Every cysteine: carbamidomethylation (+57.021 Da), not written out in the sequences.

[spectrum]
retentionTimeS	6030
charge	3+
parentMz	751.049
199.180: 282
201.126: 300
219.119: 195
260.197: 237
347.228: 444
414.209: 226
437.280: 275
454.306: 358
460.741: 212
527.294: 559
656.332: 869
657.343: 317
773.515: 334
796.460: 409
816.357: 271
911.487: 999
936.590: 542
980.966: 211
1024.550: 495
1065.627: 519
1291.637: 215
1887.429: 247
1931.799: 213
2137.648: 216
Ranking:
1. RQEIECQNQEYSLLLSIK | 0.99
Modified residues: only the fixed ones; Monoisotopic mass: 2250.1314 Da; Matched intensity: 45%; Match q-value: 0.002; Taxon: Homo sapiens; Peptide ends: one end was not made by the enzyme; Stretches of unproven order: R1-E3, Q7-Q9, S12-L15, I17-K18
Assignments:
260.197 y2
347.228 y3
414.209 b3
527.294 b4
656.332 b5
773.515 y7
816.357 b6
936.590 y8
1065.627 y9

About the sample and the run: The sample was prepared from Homo sapiens. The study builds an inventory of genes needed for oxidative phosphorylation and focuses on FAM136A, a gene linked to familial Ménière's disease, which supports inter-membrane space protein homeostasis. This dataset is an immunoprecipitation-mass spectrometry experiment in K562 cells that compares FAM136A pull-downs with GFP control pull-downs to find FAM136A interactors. Digestion was done with trypsin. Fragmentation was carried out by HCD, with Orbitrap Exploris 480 as the instrument.